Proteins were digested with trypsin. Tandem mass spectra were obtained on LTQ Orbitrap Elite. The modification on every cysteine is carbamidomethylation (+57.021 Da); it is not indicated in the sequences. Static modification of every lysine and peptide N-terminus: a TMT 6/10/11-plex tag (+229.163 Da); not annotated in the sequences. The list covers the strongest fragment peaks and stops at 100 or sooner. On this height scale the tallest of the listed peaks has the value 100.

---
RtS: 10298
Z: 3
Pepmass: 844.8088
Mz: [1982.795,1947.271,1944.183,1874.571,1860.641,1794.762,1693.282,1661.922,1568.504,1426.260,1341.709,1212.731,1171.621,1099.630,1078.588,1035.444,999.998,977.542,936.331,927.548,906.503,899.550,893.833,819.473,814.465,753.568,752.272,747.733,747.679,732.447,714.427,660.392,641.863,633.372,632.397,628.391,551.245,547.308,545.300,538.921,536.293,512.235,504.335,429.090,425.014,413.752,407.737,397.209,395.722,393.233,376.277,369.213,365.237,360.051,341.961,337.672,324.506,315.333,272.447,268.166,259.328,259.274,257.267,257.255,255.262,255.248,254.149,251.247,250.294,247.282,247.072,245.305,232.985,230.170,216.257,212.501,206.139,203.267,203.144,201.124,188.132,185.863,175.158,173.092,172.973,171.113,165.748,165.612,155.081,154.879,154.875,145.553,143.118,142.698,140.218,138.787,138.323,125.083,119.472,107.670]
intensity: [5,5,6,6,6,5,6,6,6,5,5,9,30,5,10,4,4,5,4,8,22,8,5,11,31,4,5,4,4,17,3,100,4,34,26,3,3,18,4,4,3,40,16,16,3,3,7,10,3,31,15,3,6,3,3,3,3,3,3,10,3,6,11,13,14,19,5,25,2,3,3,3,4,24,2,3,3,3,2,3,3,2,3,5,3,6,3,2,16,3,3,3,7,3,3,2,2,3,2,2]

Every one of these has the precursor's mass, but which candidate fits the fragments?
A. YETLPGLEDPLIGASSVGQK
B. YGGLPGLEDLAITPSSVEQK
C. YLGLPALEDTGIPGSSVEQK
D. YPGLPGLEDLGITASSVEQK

D
Matched b and y ions per candidate: 3 for A, 7 for B, 7 for C and 15 for D.

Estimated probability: 0.99
Ions assigned: 376.28 y1; 504.34 y2; 633.37 y3; 732.45 y4; 819.47 y5; 906.50 y6; 977.54 y7; 1078.59 y8; 393.23 b1; 547.31 b3; 660.39 b4; 814.47 b6; 927.55 b7; 1171.62 b9; 1341.71 b11; 714.43 y4-18; 365.24 a1; 632.40 a4; 899.55 a7; 143.12 GL-28 internal; 155.08 PG internal; 171.11 GL internal; 173.09 TA internal; 268.17 PGL internal; 397.21 PGLE internal; 512.24 PGLED internal; 230.17 cleaved tag